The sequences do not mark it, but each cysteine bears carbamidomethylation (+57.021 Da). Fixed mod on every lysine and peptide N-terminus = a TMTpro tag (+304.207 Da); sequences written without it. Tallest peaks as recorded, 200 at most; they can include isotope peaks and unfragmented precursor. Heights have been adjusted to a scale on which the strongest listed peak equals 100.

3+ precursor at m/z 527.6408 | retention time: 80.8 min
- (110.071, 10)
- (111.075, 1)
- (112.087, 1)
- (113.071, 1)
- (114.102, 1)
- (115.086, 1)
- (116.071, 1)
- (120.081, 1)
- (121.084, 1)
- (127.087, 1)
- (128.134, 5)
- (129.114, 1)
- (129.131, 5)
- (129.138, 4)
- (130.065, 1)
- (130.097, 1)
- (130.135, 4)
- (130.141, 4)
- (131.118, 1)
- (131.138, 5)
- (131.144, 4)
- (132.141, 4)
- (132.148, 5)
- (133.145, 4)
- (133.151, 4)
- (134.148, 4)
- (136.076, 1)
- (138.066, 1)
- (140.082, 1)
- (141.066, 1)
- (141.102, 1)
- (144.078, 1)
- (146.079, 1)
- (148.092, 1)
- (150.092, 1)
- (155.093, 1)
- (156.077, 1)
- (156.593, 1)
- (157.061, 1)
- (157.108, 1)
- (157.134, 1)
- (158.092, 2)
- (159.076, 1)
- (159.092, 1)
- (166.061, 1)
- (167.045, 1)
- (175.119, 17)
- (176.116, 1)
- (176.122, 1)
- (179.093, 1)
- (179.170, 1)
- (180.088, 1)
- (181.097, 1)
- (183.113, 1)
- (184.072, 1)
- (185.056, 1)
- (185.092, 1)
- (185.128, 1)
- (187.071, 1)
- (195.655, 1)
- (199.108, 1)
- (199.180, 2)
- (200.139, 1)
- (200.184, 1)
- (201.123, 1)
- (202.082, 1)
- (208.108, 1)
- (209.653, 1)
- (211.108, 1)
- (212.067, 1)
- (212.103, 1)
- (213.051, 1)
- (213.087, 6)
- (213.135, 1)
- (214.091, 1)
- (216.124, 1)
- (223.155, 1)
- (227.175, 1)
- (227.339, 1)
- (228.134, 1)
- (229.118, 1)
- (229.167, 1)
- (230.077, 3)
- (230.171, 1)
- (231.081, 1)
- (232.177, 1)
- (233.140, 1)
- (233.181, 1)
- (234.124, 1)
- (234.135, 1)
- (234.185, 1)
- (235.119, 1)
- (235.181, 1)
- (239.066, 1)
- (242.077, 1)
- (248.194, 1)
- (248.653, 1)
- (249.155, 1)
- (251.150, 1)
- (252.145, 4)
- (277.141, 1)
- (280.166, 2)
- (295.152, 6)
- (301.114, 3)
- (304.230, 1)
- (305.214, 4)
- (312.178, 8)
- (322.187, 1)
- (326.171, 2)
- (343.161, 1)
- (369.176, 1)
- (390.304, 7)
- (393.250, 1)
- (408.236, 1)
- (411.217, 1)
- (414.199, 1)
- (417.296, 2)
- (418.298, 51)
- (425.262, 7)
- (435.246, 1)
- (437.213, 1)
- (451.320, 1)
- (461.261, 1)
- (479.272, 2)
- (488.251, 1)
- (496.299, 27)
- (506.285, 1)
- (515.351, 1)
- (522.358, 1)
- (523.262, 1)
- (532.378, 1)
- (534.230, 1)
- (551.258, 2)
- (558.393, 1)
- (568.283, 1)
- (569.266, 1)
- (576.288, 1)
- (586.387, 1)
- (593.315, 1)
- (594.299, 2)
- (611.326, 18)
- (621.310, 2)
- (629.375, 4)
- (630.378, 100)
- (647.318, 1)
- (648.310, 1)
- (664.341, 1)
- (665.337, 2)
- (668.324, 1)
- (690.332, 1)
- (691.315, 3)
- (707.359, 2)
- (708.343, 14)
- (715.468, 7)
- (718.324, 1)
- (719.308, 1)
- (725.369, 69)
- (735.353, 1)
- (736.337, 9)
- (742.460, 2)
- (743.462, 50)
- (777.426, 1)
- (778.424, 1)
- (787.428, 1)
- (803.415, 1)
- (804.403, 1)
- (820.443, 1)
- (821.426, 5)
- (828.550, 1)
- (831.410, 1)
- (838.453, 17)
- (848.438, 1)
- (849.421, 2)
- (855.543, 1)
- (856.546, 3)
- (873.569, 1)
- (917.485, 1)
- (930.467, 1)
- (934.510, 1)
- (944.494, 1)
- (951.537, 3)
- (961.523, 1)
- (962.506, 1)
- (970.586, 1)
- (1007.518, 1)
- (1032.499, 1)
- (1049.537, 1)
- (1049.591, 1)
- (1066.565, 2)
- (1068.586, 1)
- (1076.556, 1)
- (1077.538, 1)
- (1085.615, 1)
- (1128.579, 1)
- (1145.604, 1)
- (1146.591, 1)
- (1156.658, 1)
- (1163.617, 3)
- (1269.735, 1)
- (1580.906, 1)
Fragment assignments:
- 175.119: y1
- 312.178: y2
- 156.593: y2^2+
- 425.262: y3
- 213.135: y3^2+
- 496.299: y4
- 248.653: y4^2+
- 611.326: y5
- 725.369: y6
- 838.453: y7
- 951.537: y8
- 1066.565: y9
- 1163.617: y10
- 418.298: b1
- 515.351: b2
- 630.378: b3
- 743.462: b4
- 856.546: b5
- 970.586: b6
- 1085.615: b7
- 1156.658: b8
- 1269.735: b9
- 157.108: y1-18
- 158.092: y1-17
- 295.152: y2-17
- 408.236: y3-17
- 479.272: y4-17
- 593.315: y5-18
- 594.299: y5-17
- 707.359: y6-18
- 708.343: y6-17
- 820.443: y7-18
- 821.426: y7-17
- 411.217: y7-17^2+
- 934.510: y8-17
- 1049.537: y9-17
- 1145.604: y10-18
- 1146.591: y10-17
- 1068.586: b7-17
- 390.304: a1
- 715.468: a4
- 828.550: a5
- 1580.906: prec
- 157.134: int(AL-28)
- 159.076: int(DA-28)
- 185.092: int(PD-28)
- 185.128: int(AL)
- 187.071: int(DA)
- 199.180: int(LI-28)
- 200.139: int(IN-28)
- 201.123: int(DL-28)
- 202.082: int(ND-28)
- 213.087: int(PD)
- 223.155: int(LH-28)
- 227.175: int(LI)
- 228.134: int(IN)
- 229.118: int(DL)
- 230.077: int(ND)
- 251.150: int(LH)
- 301.114: int(NDA)
- 322.187: int(ALH)
- 326.171: int(PDL)
- 343.161: int(IND)
- 414.199: int(INDA)
- 437.213: int(DALH)
- 668.324: int(PDLIND)
- 110.071: imm. H
- 112.087: imm. R-17
- 129.114: imm. R
- 305.214: intact tag
- 128.134: reporter ion
- 129.131: reporter ion
- 129.138: reporter ion
- 130.135: reporter ion
- 130.141: reporter ion
- 131.138: reporter ion
- 131.144: reporter ion
- 132.141: reporter ion
- 132.148: reporter ion
- 133.145: reporter ion
- 133.151: reporter ion
- 134.148: reporter ion
- 111.075: imm. H M+1
- 176.122: y1 M+1
- 200.184: int(LI-28) M+1
- 214.091: int(PD) M+1
- 231.081: int(ND) M+1
- 249.155: y4^2+ M+1
Potential peptides:
* LPDLINDALHR (prob. 0.99)
Modified residues: only the fixed ones
Theoretical neutral mass: 1579.9007 Da
Error: -0.1 ppm
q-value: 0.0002
Observed mass: 1579.901 Da
Stretches of unproven order: none

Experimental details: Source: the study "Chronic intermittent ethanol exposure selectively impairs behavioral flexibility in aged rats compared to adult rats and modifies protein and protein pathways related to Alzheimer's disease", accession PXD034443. Source species: Rattus norvegicus. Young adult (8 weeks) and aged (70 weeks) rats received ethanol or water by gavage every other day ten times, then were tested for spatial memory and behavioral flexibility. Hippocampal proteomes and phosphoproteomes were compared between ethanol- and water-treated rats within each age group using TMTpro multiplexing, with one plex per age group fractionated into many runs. Conditions of this sample: material: hippocampus; time: aged (70 weeks old at start); tmt mix: ethanol gavage and water gavage rats; fraction: 9. Protease for the digest: trypsin. Analysis was carried out on Q Exactive HF.